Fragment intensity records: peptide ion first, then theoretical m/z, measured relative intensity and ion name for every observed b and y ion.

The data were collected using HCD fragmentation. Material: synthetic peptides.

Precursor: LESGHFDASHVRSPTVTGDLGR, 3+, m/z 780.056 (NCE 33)
  175.119  16 y1
  243.134  18 b2
  345.224  52 y3
  517.273  6 y5
  524.246  17 b5
  579.815  8 y11 2+
  629.349  14 y12 2+
  668.823  8 b12 2+
  671.315  5 b6
  697.879  10 y13 2+
  741.395  13 y14 2+
  776.913  57 y15 2+
  834.427  54 y16 2+
  907.961  100 y17 2+
  911.448  8 b17 2+
  915.489  8 y9
  976.490  19 y18 2+
  997.472  10 b19 2+
  1002.521  13 y10
  1005.001  9 y19 2+
  1048.517  46 y20 2+
  1113.038  8 y21 2+

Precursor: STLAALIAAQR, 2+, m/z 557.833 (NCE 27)
  175.119  6 y1
  189.087  18 b2
  279.672  1 y5 2+
  302.171  28 b3
  303.178  11 y2
  336.214  1 y6 2+
  371.732  1 y7 2+
  373.208  28 b4
  374.215  38 y3
  407.251  1 y8 2+
  444.245  24 b5
  445.252  75 y4
  463.793  5 y9 2+
  514.317  1 y10 2+
  557.329  21 b6
  558.336  100 y5
  670.413  4 b7
  671.420  67 y6
  741.451  2 b8
  742.457  72 y7
  812.488  1 b9
  813.494  55 y8
  926.578  15 y9

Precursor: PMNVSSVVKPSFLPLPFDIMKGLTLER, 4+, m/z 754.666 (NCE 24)
  175.119  24 y1
  229.101  100 b2
  304.162  3 y2
  343.143  79 b3
  408.751  6 y7 2+
  417.246  13 y3
  442.212  77 b4
  471.758  5 b9 2+
  474.271  9 y8 2+
  518.293  9 y4
  520.284  4 b10 2+
  529.244  21 b5
  530.813  11 y9 2+
  543.973  10 y14 3+
  581.667  3 y15 3+
  616.276  8 b6
  631.377  5 y5
  637.334  6 b12 2+
  688.399  52 y6
  692.052  19 y18 3+
  693.876  17 b13 2+
  710.387  35 y12 2+
  715.344  21 b7
  734.750  9 y19 3+
  742.403  12 b14 2+
  798.945  7 b15 2+
  814.413  47 b8
  815.455  77 y14 2+
  858.817  13 y23 3+
  929.854  8 y25 3+
  942.508  10 b9
  947.534  10 y8
  978.519  14 b18 2+
  1037.574  17 y18 2+

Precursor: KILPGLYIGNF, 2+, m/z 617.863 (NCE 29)
  166.086  31 y1
  242.186  5 b2
  280.129  19 y2
  337.151  14 y3
  355.270  83 b3
  393.250  4 b7 2+
  449.792  4 b8 2+
  450.235  12 y4
  452.323  2 b4
  478.302  3 b9 2+
  509.345  2 b5
  535.324  2 b10 2+
  613.298  11 y5
  622.429  28 b6
  783.404  2 y7
  785.492  49 b7
  880.456  100 y8
  898.576  36 b8
  955.598  26 b9
  993.540  7 y9
  1069.641  22 b10

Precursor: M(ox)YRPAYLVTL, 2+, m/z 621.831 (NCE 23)
  132.102  12 y1
  233.150  82 y2
  399.684  9 b6 2+
  456.226  28 b7 2+
  505.760  28 b8 2+
  556.284  64 b9 2+
  798.360  36 b6
  911.444  47 b7
  1010.513  100 b8

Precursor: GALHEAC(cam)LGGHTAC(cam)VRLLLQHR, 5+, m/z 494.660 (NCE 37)
  129.066  11 b2
  156.593  3 y2 2+
  175.119  55 y1
  242.150  3 b3
  290.148  5 b6 2+
  312.178  28 y2
  370.163  3 b7 2+
  379.209  11 b4
  440.236  25 y3
  501.949  18 y12 3+
  508.251  14 b5
  517.833  5 y8 2+
  520.956  5 y13 3+
  539.963  23 y14 3+
  553.320  13 y4
  564.268  8 b16 3+
  577.658  7 y15 3+
  579.289  22 b6
  597.848  16 y9 2+
  601.963  4 b17 3+
  633.367  54 y10 2+
  639.658  4 b18 3+
  666.405  8 y5
  683.890  100 y11 2+
  739.319  16 b7
  752.420  8 y12 2+
  779.489  6 y6
  780.931  13 y13 2+
  809.441  36 y14 2+
  865.983  11 y15 2+
  945.999  4 y16 2+

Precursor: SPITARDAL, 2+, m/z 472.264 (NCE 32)
  132.102  4 y1
  185.092  21 b2
  298.176  4 b3
  318.166  1 y3
  371.198  1 b7 2+
  399.224  2 b4
  406.717  1 b8 2+
  428.748  15 y8 2+
  474.267  3 y4
  545.304  18 y5
  646.352  100 y6
  759.436  56 y7
  812.426  3 b8
  856.489  5 y8

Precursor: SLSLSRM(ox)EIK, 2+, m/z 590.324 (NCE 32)
  147.113  98 y1
  201.123  100 b2
  260.197  86 y2
  288.155  41 b3
  446.750  10 y7 2+
  460.729  9 b8 2+
  490.266  70 y8 2+
  546.808  18 y9 2+
  779.408  26 y6
  892.492  25 y7
  920.451  89 b8
  979.524  63 y8
  1033.535  35 b9

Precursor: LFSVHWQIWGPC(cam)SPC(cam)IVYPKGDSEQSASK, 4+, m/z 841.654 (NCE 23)
  147.113  9 y1
  234.145  5 y2
  261.160  11 b2
  305.182  2 y3
  348.192  3 b3
  392.214  3 y4
  449.732  7 b7 2+
  506.274  8 b8 2+
  520.273  4 y5
  567.275  9 y11 2+
  584.319  7 b5
  589.286  13 y16 3+
  599.314  15 b9 2+
  627.825  32 b10 2+
  648.807  10 y12 2+
  649.315  5 y6
  676.351  6 b11 2+
  698.341  10 y13 2+
  703.991  100 y19 3+
  722.998  50 y20 3+
  736.347  7 y7
  756.366  3 b12 2+
  770.398  10 b6
  785.024  25 y21 3+
  799.882  3 b13 2+
  822.719  7 y22 3+
  834.898  6 y15 2+
  883.425  68 y16 2+
  898.457  42 b7
  908.396  9 y9
  926.941  44 y17 2+
  927.432  43 y24 3+
  928.424  8 b15 2+
  973.118  4 y25 3+
  1006.956  20 y18 2+
  1011.541  70 b8
  1035.151  13 y27 3+
  1036.491  8 y10
  1055.483  74 y19 2+
  1083.993  97 y20 2+
  1084.174  3 y28 3+
  1133.543  25 y11
  1177.033  22 y21 2+
  1197.620  24 b9
  1233.575  3 y22 2+
  1254.642  28 b10
  1296.607  11 y12
  1297.604  9 y23 2+
  1395.675  6 y13

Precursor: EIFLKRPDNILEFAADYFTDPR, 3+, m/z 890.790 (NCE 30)
  175.119  7 y1
  243.134  12 b2
  272.172  100 y2
  390.202  7 b3
  488.246  2 y4
  503.286  2 b4
  557.306  3 b9 2+
  613.848  7 b10 2+
  635.315  5 y5
  670.390  3 b11 2+
  734.912  8 b12 2+
  787.482  2 b6
  798.378  10 y6
  808.446  4 b13 2+
  843.964  5 b14 2+
  879.483  2 b15 2+
  913.405  12 y7
  936.996  10 b16 2+
  984.442  16 y8
  999.562  2 b8
  1018.528  2 b17 2+
  1055.479  12 y9
  1084.542  2 y18 2+
  1113.605  3 b9
  1141.084  2 y19 2+
  1200.099  8 b20 2+
  1202.548  9 y10
  1214.618  6 y20 2+
  1226.689  4 b10
  1331.590  8 y11
  1339.773  4 b11
  1444.674  4 y12
  1468.816  4 b12

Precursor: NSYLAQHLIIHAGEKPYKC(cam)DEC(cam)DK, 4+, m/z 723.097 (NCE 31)
  147.113  18 y1
  202.082  68 b2
  262.140  8 y2
  365.146  83 b3
  422.170  12 y3
  478.230  14 b4
  549.267  4 b5
  551.213  22 y4
  579.584  35 y14 3+
  607.744  18 y9 2+
  617.278  16 y15 3+
  645.851  6 b11 2+
  671.792  24 y10 2+
  677.325  6 b6
  738.354  52 y18 3+
  764.824  27 y12 2+
  781.040  13 y19 3+
  800.343  61 y13 2+
  804.719  100 y20 3+
  826.271  20 y6
  842.414  96 y21 3+
  868.872  45 y14 2+
  896.768  65 y22 3+
  925.414  31 y15 2+
  927.468  10 b8
  954.366  9 y7
  981.956  29 y16 2+
  1038.498  31 y17 2+
  1040.552  10 b9
  1107.028  25 y18 2+
  1153.636  9 b10
  1214.482  36 y9